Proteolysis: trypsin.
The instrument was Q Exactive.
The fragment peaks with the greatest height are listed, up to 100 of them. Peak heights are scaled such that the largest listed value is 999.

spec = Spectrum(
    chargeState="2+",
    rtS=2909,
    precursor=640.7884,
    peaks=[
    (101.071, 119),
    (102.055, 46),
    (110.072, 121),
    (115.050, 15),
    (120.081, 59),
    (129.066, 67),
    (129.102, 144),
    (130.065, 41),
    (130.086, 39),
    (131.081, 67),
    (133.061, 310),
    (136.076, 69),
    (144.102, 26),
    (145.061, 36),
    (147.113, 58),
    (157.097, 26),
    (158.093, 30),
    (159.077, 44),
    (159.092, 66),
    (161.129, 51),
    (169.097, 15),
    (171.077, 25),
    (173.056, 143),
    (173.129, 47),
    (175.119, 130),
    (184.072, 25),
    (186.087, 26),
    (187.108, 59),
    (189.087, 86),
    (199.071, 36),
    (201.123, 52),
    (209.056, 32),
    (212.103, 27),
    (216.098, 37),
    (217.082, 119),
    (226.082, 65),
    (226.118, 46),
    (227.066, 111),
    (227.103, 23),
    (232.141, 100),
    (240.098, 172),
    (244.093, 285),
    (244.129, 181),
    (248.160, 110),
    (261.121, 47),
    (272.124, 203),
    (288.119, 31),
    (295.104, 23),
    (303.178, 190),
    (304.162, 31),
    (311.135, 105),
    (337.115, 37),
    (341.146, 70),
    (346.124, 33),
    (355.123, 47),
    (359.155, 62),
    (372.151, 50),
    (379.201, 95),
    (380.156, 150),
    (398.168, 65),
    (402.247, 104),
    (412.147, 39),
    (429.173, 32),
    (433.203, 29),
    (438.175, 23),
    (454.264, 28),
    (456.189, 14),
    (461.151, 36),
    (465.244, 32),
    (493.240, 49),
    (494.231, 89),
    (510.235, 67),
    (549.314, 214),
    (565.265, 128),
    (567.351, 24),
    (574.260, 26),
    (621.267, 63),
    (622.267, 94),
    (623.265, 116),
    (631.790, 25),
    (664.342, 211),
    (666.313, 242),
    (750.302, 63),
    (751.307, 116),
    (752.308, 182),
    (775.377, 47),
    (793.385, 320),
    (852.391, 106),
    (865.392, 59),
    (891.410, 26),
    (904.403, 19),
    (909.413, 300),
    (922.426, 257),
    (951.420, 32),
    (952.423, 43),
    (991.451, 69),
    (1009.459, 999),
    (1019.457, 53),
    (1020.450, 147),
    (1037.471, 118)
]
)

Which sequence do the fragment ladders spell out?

Precursor m/z 640.7884 at 2+ works out to 1279.562 Da neutral mass.

In the y series, reading runs from the C-terminus and begins at water plus a proton (19.018):
y1 175.119: +156.101 = R
y2 232.141: +57.022 = G
y3 303.178: +71.037 = A
y4 402.247: +99.069 = V
y5 549.314: +147.067 = F
y6 664.342: +115.028 = D
y7 793.385: +129.043 = E
y8 922.426: +129.041 = E
y9 1009.459: +87.033 = S
Between the last y ion and the whole peptide (MH+): 271.11 = a gap that may be D + R (this step gives no order)

b ladder, read from the N-terminal end, beginning with a proton (1.007):
b2 173.056: +172.049 = a gap that may be D + G (this step gives no order)
b3 272.124: +99.068 = V
b4 359.155: +87.031 = S

Partial sequence: (172.049 Da)VSEEDFVAGR.

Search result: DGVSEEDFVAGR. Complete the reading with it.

Gap 172.049 -> DG (172.048)
The whole peptide comes to 1279.568 Da, against 1279.562 measured.

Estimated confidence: almost certain, 99%
Fragment ions: 1009.459: y9, 793.385: y7, 922.426: y8, 549.314: y5, 664.342: y6, 272.124: b3, 303.178: y3, 244.129: a3, 173.056: b2, 175.119: y1, 402.247: y4, 232.141: y2, 341.146: b4-H2O, 991.451: y9-H2O, 359.155: b4, 120.081: imm F, 775.377: y7-H2O, 102.055: imm E, 145.061: a2, 461.151: int(SEED), 346.124: int(SEE), 158.093: y1-NH3, 631.790: precursor-H2O^2